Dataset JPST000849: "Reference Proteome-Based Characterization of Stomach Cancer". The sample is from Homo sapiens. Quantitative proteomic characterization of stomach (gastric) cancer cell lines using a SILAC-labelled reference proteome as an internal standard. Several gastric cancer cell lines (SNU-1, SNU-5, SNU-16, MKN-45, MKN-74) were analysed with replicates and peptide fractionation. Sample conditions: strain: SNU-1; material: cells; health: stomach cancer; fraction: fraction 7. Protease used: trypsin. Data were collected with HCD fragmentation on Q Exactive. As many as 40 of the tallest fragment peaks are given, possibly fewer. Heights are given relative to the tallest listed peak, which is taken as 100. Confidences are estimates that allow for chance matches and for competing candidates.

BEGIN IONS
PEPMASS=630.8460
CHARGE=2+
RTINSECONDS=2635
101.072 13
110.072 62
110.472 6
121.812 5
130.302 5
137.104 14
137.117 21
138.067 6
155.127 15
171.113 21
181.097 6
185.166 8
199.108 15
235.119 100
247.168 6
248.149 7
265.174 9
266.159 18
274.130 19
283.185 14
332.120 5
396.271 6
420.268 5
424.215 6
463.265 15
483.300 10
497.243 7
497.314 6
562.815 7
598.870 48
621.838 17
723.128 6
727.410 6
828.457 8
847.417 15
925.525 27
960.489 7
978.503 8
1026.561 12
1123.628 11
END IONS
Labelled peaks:
mz,ion
155.127,y1
283.185,y2
396.271,y3
483.300,y4
925.525,y8
463.265,y8(2+)
1026.561,y9
1123.628,y10
235.119,b2
978.503,b9
137.117,y1-H2O
265.174,y2-H2O
266.159,y2-NH3
847.417,b8-H2O
424.215,b8-H2O(2+)
960.489,b9-H2O
621.838,parent-H2O(2+)
171.113,int. PT-CO
181.097,int. PT-H2O
199.108,int. PT
101.072,immonium Q
110.072,immonium H
Possible sequences:
  HPTPTMLSIQK[Label:13C(6)15N(2)]: high, 99%
Formula: C49[13C]6H93N13[15N]2O16S; Share of listed intensity explained: 71%; Backbone bonds with an ion: 7 of 10; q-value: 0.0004; Source protein: Transcription elongation regulator 1 (TCERG1, O14776); Protein positions: 589-599; Species: Homo sapiens; Order not shown by the fragments: P4-L7